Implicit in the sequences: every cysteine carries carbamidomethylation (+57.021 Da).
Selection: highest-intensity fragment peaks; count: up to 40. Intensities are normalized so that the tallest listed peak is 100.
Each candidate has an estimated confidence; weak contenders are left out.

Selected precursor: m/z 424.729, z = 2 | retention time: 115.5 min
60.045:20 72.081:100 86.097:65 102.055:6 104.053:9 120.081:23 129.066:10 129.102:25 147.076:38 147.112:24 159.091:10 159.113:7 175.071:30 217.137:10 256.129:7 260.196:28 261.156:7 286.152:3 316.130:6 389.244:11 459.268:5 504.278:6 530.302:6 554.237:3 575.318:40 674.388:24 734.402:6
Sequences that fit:
  SSVWELK [confident]
PTMs: none; Elemental formula: C39H61N9O12; Theoretical neutral mass: 847.4440 Da; Matched intensity: 80%; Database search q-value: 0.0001; Protein match: Carbamoyl phosphate synthase small chain (carA, Q88DU5); Residues: 172-178; Taxon: Pseudomonas putida
Peak identities: 147.112 -> y1; 260.196 -> y2; 575.318 -> y4; 674.388 -> y5; 175.071 -> b2; 129.102 -> y1-18; 256.129 -> b3-18; 60.045 -> a1; 147.076 -> a2; 286.152 -> internal VW; 316.130 -> internal WE; 72.081 -> imm V; 86.097 -> imm L/I; 102.055 -> imm E; 159.091 -> imm W

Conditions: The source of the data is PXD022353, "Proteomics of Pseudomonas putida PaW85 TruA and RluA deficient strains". This sample is of Pseudomonas putida KT2440 origin. Recorded for this sample: strain: PaW85 (KT2440 isogenic); material: whole cells; genotype: rluA deletion; medium: M9 glucose + casamino acids; time: mid-log phase. The protein sample was treated with trypsin for digestion. The peptides were measured on LTQ Orbitrap XL.